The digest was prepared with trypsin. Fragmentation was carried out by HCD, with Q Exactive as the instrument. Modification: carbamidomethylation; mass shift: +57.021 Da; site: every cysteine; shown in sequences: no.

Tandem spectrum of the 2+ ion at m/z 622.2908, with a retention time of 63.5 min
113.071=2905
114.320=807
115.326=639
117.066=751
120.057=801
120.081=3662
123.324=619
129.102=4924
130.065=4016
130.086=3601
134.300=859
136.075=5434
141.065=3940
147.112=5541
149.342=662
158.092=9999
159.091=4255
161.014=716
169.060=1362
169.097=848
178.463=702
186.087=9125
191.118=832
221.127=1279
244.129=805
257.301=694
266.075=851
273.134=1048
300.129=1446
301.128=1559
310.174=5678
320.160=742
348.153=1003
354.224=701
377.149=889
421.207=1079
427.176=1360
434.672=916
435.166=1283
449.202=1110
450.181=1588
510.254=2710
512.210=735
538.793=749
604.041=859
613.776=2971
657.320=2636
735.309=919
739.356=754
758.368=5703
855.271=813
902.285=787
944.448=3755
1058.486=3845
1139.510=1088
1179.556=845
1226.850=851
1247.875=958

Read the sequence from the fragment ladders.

The precursor, m/z 622.2908 with charge state 2+, has neutral mass 1242.567 Da.

We read the y series from the C-terminus, starting from water plus a proton (19.018):
y1 147.112: +128.094 = K
y2 310.174: +163.062 = Y
y4 510.254: +200.080 = possibly A + E (order not shown)
y5 657.320: +147.066 = F
y6 758.368: +101.048 = T
y7 944.448: +186.080 = W
y8 1058.486: +114.038 = N
From the final y ion to the full peptide (MH+): 185.09 = possibly A + N, or G + Q (order not shown)

b ladder from the N-terminus, baseline proton = 1.007:
b2 186.087: +185.080 = possibly A + N, or G + Q (order not shown)
b3 300.129: +114.042 = N

These steps get as far as [gap 185.080]NWTF[gap 200.080]YK, leaving the gaps open.

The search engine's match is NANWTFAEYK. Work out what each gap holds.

185.080 = NA (calculated 185.080)
200.080 = AE (calculated 200.080)
Peptide mass: 1242.567 Da (calculated).

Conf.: almost certain
Peak annotations:
ion	m/z
immonium F	120.08
y1-H2O	129.10
y1-NH3	130.09
immonium Y	136.08
y1	147.11
a2	158.09
immonium W	159.09
b2-NH3	169.06
b2	186.09
internal-NW-CO	273.13
b3	300.13
internal-NW	301.13
y2	310.17
y5-H2O^2	320.16
internal-FAE	348.15
y3-H2O	421.21
internal-TFAE	449.20
y4	510.25
precursor-NH3^2	613.78
y5	657.32
y6	758.37
y7	944.45
y8	1058.49